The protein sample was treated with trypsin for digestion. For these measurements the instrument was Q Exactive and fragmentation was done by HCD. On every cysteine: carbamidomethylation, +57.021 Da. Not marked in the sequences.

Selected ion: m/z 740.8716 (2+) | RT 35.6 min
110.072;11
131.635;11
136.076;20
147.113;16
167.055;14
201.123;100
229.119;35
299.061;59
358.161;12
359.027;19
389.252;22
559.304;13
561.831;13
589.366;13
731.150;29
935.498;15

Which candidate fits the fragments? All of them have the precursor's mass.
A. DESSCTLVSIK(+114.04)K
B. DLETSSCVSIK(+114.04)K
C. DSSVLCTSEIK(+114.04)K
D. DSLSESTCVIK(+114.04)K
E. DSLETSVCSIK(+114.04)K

(B)
Matches among the b and y ions: 3 for A, 6 for B, 2 for C, 2 for D and 4 for E.

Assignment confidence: almost certain, 98%
Labelled peaks: y_1 +K = 147.113, y_2 +K(+114.04) = 389.252, y_4 +SI = 589.366, y_7 +SCV = 935.498, b_2 +DL = 229.119, b_3 +E = 358.161, a_2 = 201.123